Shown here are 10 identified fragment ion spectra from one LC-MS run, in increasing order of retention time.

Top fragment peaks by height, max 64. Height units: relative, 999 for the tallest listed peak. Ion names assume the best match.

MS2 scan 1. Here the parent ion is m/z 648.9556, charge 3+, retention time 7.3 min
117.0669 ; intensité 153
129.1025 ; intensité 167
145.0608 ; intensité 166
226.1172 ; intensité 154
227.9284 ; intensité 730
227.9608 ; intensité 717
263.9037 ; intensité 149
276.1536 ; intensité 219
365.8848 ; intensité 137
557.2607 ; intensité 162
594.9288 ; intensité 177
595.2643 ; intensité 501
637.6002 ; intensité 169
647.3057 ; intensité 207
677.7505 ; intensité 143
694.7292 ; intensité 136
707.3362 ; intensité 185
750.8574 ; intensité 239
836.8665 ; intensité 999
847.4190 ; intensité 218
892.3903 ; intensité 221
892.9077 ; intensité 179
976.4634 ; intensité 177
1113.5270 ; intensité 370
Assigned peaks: 117.0669 = a2 | 129.1025 = y1-H2O | 145.0608 = b2 | 276.1536 = y2 | 557.2607 = y9++ | 647.3057 = y5 | 707.3362 = y12++ | 750.8574 = y13++ | 836.8665 = y15++ | 847.4190 = y7 | 892.3903 = y16-NH3++ | 976.4634 = y8 | 1113.5270 = y9
Suggested sequence: GSQGDSDGKHETVNQEEK (0.99)
Organism: Mus musculus

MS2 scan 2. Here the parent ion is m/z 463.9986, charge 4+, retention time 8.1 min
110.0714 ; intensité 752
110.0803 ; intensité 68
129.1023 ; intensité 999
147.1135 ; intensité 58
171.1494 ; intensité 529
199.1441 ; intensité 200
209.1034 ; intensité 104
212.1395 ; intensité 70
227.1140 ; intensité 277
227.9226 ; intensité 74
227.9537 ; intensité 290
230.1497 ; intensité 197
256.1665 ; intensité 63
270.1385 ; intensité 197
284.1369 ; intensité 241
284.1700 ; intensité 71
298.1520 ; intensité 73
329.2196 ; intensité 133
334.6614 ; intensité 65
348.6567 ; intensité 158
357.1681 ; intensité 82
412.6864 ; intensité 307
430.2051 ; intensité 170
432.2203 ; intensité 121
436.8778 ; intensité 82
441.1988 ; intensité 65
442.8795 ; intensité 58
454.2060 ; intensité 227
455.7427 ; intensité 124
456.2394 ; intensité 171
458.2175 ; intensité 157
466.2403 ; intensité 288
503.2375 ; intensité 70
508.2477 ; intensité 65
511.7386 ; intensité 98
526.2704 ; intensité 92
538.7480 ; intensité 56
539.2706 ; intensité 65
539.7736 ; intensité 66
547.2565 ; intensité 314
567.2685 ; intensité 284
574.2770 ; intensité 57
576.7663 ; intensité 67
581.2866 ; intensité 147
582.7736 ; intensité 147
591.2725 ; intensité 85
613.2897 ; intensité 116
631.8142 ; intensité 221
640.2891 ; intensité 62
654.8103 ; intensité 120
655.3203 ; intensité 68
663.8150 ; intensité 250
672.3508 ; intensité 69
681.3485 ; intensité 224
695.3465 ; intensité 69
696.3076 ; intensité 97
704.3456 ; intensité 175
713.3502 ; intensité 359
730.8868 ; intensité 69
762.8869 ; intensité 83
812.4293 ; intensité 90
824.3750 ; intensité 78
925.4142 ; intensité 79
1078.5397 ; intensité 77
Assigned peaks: 110.0714 = H immonium | 129.1023 = y1-H2O | 147.1135 = y1 | 212.1395 = b2-H2O | 230.1497 = b2 | 284.1700 = y2 | 329.2196 = b3 | 442.8795 = y12+++ | 466.2403 = y9-H2O++ | 526.2704 = y5 | 539.7736 = y10++ | 613.2897 = y11++ | 631.8142 = y12-CH4SO++ | 654.8103 = y12-H2O++ | 663.8150 = y12++ | 681.3485 = y13-CH4SO++ | 704.3456 = y13-H2O++ | 713.3502 = y13++ | 730.8868 = y14-CH4SO++ | 762.8869 = y14++ | 812.4293 = y8 | 1078.5397 = y10
Suggested sequence: TKVVVTM[+15.9949]EHSAKGNAHK (0.99)

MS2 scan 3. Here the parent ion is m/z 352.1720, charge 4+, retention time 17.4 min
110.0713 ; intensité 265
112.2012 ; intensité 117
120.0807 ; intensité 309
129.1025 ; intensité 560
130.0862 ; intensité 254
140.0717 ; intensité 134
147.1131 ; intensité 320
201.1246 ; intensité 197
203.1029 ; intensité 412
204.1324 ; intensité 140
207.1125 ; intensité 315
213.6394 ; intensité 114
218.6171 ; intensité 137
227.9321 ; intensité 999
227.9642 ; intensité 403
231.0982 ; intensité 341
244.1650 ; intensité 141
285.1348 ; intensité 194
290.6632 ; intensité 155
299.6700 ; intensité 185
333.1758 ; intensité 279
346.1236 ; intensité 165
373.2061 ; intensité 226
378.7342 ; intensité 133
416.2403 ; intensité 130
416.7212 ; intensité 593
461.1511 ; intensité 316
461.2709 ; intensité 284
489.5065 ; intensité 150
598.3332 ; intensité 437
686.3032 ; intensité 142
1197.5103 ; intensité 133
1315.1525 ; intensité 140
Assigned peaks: 110.0713 = H immonium | 120.0807 = F immonium | 129.1025 = y1-H2O | 130.0862 = y1-NH3 | 147.1131 = y1 | 201.1246 = int. LS | 203.1029 = a2 | 231.0982 = b2 | 285.1348 = int. FH | 290.6632 = y5-H2O++ | 299.6700 = y5++ | 333.1758 = y3 | 346.1236 = b3 | 373.2061 = y6++ | 416.7212 = y7++ | 461.1511 = b4 | 461.2709 = y4 | 598.3332 = y5
Suggested sequence: TEDDLSFHKGEK (0.99)

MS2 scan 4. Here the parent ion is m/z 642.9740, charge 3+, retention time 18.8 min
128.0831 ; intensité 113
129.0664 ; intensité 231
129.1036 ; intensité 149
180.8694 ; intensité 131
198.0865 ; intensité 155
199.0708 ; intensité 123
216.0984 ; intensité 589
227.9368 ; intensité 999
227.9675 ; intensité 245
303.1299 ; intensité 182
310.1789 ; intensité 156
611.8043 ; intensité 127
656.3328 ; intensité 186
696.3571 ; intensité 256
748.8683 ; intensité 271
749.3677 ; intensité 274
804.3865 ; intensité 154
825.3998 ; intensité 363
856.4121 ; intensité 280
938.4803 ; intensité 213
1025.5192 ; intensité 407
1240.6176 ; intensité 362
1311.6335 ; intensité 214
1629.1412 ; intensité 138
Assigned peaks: 129.1036 = y1-H2O | 198.0865 = b2-H2O | 199.0708 = b2-NH3 | 216.0984 = b2 | 303.1299 = b3 | 310.1789 = y2 | 611.8043 = y10-H2O++ | 656.3328 = y11++ | 696.3571 = y5 | 748.8683 = y13++ | 749.3677 = y13++ M+1 | 804.3865 = y14-NH3++ | 825.3998 = y6 | 856.4121 = y15++ | 938.4803 = y7 | 1025.5192 = y8 | 1240.6176 = y10 | 1311.6335 = y11
Suggested sequence: TNSQGQASQSLEEEKYK (0.99)
Organism: Mus musculus

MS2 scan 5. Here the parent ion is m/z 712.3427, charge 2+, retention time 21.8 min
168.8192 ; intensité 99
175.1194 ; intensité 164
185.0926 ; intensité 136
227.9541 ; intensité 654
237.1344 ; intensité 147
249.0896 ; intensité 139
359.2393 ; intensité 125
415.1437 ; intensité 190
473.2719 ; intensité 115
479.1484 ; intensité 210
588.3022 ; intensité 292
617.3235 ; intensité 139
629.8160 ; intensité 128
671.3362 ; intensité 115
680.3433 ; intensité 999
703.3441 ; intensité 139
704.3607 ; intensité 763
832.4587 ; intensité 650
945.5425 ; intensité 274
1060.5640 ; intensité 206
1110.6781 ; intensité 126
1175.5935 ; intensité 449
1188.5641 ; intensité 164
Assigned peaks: 175.1194 = y1 | 185.0926 = b2-CH4SO | 249.0896 = b2 | 359.2393 = y3 | 415.1437 = b4-CH4SO | 473.2719 = y8++ | 479.1484 = b4 | 588.3022 = y10++ | 617.3235 = y5 | 680.3433 = precursor-CH4SO++ | 703.3441 = precursor-H2O++ | 704.3607 = y6 | 832.4587 = y7 | 945.5425 = y8 | 1060.5640 = y9 | 1175.5935 = y10
Suggested sequence: TM[+15.9949]DDLKSEELAR (0.99)
Organism: Mus musculus

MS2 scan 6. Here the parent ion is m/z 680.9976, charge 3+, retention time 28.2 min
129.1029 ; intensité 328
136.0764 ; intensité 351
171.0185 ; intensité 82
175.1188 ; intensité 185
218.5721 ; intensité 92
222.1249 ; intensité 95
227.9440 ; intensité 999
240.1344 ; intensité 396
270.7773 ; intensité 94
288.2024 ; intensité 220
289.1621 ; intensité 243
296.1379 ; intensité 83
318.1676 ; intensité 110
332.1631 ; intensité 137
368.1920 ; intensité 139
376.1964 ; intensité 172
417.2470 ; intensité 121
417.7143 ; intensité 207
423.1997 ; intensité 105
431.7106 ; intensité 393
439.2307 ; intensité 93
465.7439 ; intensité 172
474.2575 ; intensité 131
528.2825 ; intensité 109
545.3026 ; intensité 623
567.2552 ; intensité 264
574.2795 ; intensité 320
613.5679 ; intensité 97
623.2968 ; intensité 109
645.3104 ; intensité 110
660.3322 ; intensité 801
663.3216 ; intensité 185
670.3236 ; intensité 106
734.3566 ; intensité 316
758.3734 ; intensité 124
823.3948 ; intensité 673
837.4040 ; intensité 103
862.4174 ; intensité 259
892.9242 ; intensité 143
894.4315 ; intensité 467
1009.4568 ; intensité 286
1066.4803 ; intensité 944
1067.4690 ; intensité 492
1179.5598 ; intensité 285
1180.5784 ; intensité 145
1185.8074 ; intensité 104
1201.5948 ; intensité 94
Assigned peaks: 136.0764 = Y immonium | 175.1188 = y1 | 222.1249 = b2-H2O | 240.1344 = b2 | 288.2024 = y2 | 296.1379 = int. ASH | 332.1631 = b6++ | 368.1920 = b3 | 417.2470 = y3 | 423.1997 = b8-NH3++ | 431.7106 = b8++ | 439.2307 = b4 | 528.2825 = y4-NH3 | 545.3026 = y4 | 574.2795 = b11++ | 645.3104 = b6-H2O | 660.3322 = y5 | 663.3216 = b6 | 734.3566 = b7 | 758.3734 = y13++ | 823.3948 = y6 | 837.4040 = y15++ | 862.4174 = b8 | 892.9242 = y16-NH3++ | 894.4315 = y7 | 1009.4568 = y8 | 1066.4803 = y9 | 1179.5598 = y10
Suggested sequence: [-17.0265]-QKQASHAQLGDAYDQEIR (0.99)

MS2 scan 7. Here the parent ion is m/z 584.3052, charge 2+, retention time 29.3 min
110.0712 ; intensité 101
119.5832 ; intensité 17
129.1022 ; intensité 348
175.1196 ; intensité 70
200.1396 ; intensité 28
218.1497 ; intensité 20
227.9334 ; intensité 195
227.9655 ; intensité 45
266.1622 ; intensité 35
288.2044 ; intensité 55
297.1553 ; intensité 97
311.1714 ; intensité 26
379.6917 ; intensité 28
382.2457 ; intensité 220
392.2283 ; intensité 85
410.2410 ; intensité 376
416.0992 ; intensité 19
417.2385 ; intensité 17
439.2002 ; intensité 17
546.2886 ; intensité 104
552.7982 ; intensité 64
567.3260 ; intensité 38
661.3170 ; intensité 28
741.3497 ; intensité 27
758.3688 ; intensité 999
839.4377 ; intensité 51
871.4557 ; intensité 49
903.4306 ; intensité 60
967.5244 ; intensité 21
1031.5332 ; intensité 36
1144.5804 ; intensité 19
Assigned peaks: 175.1196 = y1 | 288.2044 = y2 | 297.1553 = b3 | 379.6917 = y6++ | 382.2457 = a4 | 392.2283 = b4-H2O | 410.2410 = b4 | 546.2886 = y4 | 661.3170 = y5 | 741.3497 = y6-NH3 | 758.3688 = y6 | 871.4557 = y7
Suggested sequence: [-17.0265]-QGKIPDEELR (0.99)

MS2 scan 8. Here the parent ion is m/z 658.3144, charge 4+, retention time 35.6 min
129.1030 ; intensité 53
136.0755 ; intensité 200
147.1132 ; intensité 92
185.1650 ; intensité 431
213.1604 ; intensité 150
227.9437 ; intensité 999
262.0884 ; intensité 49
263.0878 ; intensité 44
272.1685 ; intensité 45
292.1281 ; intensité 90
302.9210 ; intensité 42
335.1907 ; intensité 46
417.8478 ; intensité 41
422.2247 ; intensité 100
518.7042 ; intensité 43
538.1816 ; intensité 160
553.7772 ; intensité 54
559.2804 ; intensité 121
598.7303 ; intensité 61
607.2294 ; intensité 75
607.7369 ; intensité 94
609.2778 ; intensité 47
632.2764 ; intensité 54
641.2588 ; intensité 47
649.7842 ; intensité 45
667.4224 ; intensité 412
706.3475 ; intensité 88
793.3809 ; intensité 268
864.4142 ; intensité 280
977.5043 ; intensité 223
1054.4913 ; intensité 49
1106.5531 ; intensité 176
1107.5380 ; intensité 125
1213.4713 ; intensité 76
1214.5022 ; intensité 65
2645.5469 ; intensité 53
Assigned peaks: 129.1030 = y1-H2O | 136.0755 = Y immonium | 147.1132 = y1 | 185.1650 = a2 | 213.1604 = b2 | 292.1281 = int. YQ | 335.1907 = y3 | 422.2247 = y4 | 553.7772 = y10++ | 559.2804 = y5 | 706.3475 = y6 | 793.3809 = y7 | 864.4142 = y8 | 977.5043 = y9 | 1106.5531 = y10
Suggested sequence: VLYQM[+15.9949]GHEYSSNVELASFHSTSK (0.90)
Organism: Mus musculus

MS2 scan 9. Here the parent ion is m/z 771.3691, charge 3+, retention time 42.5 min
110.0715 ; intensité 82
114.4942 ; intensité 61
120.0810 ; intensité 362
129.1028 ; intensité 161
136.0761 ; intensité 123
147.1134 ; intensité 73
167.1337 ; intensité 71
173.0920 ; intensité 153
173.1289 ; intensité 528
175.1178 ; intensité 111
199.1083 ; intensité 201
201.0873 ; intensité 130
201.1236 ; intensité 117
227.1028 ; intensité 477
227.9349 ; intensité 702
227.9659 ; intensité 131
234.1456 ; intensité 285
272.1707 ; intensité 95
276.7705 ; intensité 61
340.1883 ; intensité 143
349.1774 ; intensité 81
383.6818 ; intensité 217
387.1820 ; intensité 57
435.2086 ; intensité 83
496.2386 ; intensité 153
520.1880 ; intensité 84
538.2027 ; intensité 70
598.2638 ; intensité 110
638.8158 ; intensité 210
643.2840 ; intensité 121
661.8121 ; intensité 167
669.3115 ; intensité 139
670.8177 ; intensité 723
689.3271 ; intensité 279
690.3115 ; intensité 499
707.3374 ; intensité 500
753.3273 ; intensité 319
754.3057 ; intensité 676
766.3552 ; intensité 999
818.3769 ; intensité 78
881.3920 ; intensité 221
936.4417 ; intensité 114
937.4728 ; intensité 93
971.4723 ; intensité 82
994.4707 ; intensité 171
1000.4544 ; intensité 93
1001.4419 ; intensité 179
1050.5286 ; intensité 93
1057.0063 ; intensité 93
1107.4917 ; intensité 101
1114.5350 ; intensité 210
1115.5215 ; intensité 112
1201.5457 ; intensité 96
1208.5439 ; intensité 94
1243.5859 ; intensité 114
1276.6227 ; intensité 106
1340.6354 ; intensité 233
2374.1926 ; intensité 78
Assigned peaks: 120.0810 = F immonium | 136.0761 = Y immonium | 173.0920 = a2 | 175.1178 = y1 | 201.0873 = b2 | 383.6818 = y6++ | 435.2086 = y3 | 598.2638 = y4 | 669.3115 = y5 | 766.3552 = y6 | 881.3920 = y7 | 994.4707 = y8 | 1201.5457 = b11-H2O | 1208.5439 = y10
Suggested sequence: EAFGSELQNKDVLDPAYMER (0.90)
Organism: Mus musculus

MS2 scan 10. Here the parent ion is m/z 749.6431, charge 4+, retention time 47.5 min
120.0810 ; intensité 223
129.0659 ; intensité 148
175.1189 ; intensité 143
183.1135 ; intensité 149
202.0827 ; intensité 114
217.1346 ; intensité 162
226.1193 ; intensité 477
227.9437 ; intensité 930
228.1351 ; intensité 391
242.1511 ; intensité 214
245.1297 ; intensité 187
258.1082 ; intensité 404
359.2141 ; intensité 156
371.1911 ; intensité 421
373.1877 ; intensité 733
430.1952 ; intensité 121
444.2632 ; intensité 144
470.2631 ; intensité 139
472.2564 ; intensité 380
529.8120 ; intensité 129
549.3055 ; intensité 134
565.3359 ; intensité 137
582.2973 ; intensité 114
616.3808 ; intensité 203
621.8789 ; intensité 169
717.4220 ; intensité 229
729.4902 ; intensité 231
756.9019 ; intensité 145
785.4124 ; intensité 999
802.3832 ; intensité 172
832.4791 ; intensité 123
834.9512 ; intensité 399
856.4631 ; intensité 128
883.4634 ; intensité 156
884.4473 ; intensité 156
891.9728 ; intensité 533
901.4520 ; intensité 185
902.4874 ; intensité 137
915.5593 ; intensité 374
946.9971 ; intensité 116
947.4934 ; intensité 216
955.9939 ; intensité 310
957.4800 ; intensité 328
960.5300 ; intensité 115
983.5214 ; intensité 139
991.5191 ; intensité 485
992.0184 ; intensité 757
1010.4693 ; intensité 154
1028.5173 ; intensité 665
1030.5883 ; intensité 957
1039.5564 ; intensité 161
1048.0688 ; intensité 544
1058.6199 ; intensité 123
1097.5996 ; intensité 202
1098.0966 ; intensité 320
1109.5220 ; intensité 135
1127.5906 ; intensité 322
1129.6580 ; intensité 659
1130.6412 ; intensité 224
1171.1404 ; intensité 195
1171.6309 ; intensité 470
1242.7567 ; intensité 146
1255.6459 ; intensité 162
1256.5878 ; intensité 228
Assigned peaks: 120.0810 = F immonium | 175.1189 = y1 | 228.1351 = b2 | 359.2141 = y5++ | 373.1877 = int. PQF | 430.1952 = b4 | 472.2564 = int. PQFV | 529.8120 = y8++ | 717.4220 = y5 | 756.9019 = y12++ | 785.4124 = y13++ | 802.3832 = b7 | 834.9512 = y14++ | 883.4634 = y15-NH3++ | 891.9728 = y15++ | 901.4520 = b8 | 946.9971 = y16-H2O++ | 947.4934 = y16-NH3++ | 955.9939 = y16++ | 991.5191 = y17++ | 992.0184 = y17++ M+1 | 1039.5564 = y18-NH3++ | 1048.0688 = y18++ | 1058.6199 = y8 | 1097.5996 = y19++ | 1098.0966 = y19++ M+1 | 1171.1404 = y20++
Suggested sequence: LNSDPQFVLAQNVGTTHDLLDIC[+57.0215]LRR (0.99)
Organism: Mus musculus

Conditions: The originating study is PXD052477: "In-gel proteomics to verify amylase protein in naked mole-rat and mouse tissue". Organisms in this study: Mus musculus and Heterocephalus glaber. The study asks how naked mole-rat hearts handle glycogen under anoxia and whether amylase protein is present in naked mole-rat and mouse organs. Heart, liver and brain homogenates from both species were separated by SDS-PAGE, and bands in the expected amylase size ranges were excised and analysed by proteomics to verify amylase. Tissue homogenized in RIPA, SDS-PAGE, gel bands (22-65 kDa) excised, reduced, alkylated, trypsin digested, StageTip cleanup; nanoLC C18 on Orbitrap Exploris 480 with FAIMS (-40/-60 V), DDA top 12. The sample: extract: in-gel tryptic digest. Proteins were digested with trypsin. The measurements used Orbitrap Exploris 480 as the mass spectrometer and HCD for fragmentation.